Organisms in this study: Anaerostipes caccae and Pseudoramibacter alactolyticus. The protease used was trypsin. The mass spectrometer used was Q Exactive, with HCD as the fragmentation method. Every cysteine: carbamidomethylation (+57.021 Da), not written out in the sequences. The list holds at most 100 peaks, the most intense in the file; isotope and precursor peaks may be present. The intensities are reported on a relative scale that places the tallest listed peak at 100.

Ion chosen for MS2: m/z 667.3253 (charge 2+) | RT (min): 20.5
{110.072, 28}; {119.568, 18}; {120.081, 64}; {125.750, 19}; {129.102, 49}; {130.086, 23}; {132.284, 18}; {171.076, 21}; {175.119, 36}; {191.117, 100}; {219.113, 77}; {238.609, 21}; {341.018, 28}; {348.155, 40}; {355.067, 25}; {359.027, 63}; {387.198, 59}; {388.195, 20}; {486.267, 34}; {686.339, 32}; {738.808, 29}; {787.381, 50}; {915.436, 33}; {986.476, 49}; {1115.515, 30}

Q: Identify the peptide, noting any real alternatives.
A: AFEAQTAEVPDR
Posterior probability: 99%

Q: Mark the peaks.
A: 175.119 y1; 387.198 y3; 486.267 y4; 686.339 y6; 787.381 y7; 915.436 y8; 986.476 y9; 1115.515 y10; 219.113 b2; 348.155 b3; 191.117 a2; 120.081 imm. F

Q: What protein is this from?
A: Hemerythrin HHE cation binding domain protein (HMP0721_0115, E6MDN3, Pseudoramibacter alactolyticus), residues 159 to 170.

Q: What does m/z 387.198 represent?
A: m/z 387.198, ion y3, the last 3 residues (PDR), charge 1+.

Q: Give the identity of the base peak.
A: mz=191.117; ion=a2; description=the first 2 residues (AF), charge 1+, minus CO

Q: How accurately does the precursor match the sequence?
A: The theoretical value, m/z 667.3228, yields a relative error of +3.8 ppm.